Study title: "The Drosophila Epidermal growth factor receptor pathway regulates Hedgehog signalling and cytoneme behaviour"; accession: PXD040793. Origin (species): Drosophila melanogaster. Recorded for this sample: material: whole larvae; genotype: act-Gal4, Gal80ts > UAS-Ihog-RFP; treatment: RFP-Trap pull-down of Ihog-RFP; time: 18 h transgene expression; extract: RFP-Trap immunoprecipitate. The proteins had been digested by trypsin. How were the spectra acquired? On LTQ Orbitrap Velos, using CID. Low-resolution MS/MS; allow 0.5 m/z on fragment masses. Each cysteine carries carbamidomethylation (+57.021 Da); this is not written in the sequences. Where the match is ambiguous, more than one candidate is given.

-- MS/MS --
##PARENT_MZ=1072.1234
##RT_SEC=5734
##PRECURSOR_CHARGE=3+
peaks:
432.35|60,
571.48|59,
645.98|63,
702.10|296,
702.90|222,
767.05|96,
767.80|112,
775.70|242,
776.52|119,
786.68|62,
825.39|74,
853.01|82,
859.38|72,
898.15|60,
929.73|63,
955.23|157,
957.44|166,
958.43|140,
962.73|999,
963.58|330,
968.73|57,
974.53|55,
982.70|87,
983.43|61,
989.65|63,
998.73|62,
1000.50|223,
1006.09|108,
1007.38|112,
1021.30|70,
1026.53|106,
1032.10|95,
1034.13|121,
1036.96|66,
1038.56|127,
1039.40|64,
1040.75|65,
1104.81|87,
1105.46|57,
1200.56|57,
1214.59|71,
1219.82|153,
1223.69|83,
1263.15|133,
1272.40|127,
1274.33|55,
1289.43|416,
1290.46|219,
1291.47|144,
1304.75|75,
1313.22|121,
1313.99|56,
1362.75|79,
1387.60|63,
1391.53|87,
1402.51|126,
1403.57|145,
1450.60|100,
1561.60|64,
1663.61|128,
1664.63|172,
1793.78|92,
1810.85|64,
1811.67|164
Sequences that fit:
  DGAMNVTDNQDGAPNYFPNSFN[Deamidated]GPQECPR with an M+1 precursor (0.55)
  DGAMNVTDNQDGAPNYFPNSFNGPQECPR with an M+2 precursor (0.15)
The extra dalton could be deamidation or an isotope peak.
Precursor neutral mass: 3213.348 Da (M+1 peak)
Peaks accounted for under the best match:
- y3, 432.35
- y9, 1105.46
- y12, 1403.57
- y16(2+), 962.73
- y17(2+), 998.73
- b13, 1289.43
- b16, 1663.61
- b23(2+), 1214.59
- b26(2+), 1391.53
- y7-H2O, 825.39
- y23-H2O(2+), 1304.75
- b12-H2O, 1200.56
- b13-NH3, 1272.40
- y22(2+) or b24(2+), 1263.15
- b13 iso1, 1290.46